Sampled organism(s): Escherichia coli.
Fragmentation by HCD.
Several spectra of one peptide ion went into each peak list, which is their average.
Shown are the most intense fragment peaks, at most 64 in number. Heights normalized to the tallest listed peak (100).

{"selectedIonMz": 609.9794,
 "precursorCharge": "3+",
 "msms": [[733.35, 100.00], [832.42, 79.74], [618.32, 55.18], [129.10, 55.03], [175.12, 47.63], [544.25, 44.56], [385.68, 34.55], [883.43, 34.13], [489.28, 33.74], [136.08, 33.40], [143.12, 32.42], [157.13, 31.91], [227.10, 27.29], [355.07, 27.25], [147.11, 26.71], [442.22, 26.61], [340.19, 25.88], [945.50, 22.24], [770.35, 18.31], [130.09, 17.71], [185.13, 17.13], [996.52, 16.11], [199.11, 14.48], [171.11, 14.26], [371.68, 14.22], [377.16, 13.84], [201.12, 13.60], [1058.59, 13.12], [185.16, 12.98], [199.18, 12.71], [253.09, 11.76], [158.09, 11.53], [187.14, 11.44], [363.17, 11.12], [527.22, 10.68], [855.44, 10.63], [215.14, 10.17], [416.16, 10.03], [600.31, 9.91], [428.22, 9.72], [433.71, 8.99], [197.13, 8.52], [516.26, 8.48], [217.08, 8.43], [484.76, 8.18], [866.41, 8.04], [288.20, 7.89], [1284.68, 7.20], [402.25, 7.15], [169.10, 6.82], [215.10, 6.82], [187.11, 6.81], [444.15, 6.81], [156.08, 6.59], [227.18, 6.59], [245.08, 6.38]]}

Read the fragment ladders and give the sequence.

Given a precursor m/z of 609.9794 and a charge of 3+, the neutral mass equals 1826.916 Da.

y-ion ladder, read starting at the C-terminus, from H2O plus a proton (19.018):
y1 175.12: +156.10 = R
y2 288.20: +113.08 = L/I
y3 402.25: +114.05 = N
y4 489.28: +87.03 = S
y5 618.32: +129.04 = E
y6 733.35: +115.03 = D
y7 832.42: +99.07 = V
y8 945.50: +113.08 = L/I
y9 1058.59: +113.09 = L/I
y11 1284.68: +226.09 = possibly E + P (order not shown)
What is left from the last y ion to MH+: 543.24 = a gap, left open

b series, N-terminal end first, starting from the mass of a proton (1.007):
b? 544.25: +543.24 = a gap, left open
b? 770.35: +226.10 = possibly E + P (order not shown)
b? 883.43: +113.08 = L/I
b? 996.52: +113.09 = L/I

These steps get as far as <gap 543.24><gap 226.10>LLVDESNLR, leaving the gaps open. L stands for leucine or isoleucine, which have the same mass.

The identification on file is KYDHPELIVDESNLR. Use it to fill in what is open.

543.24 = KYDH (calculated 543.244)
226.10 = PE (calculated 226.095)
Peptide mass: 1826.916 Da (calculated).

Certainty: firm
Fragment assignments: 175.12 -> y1+ | 288.20 -> y2+ | 402.25 -> y3+ | 489.28 -> y4+ | 618.32 -> y5+ | 733.35 -> y6+ | 832.42 -> y7+ | 945.50 -> y8+ | 1058.59 -> y9+ | 1284.68 -> y11+ | 544.25 -> b4+ | 770.35 -> b6+ | 385.68 -> b6++ | 883.43 -> b7+ | 442.22 -> b7++ | 996.52 -> b8+ | 158.09 -> y1-NH3+ | 600.31 -> y5-H2O+ | 527.22 -> b4-NH3+ | 377.16 -> b6-NH3++ | 866.41 -> b7-NH3+ | 433.71 -> b7-NH3++ | 516.26 -> a4+ | 855.44 -> a7+ | 187.11 -> int(VD-CO) | 199.11 -> int(PE-CO) | 199.18 -> int(LI-CO) | 215.10 -> int(VD) | 217.08 -> int(ES) | 227.10 -> int(PE) | 227.18 -> int(LI) | 245.08 -> int(DE) | 253.09 -> int(DH) | 340.19 -> int(PEL) | 416.16 -> int(YDH) | 136.08 -> imm(Y)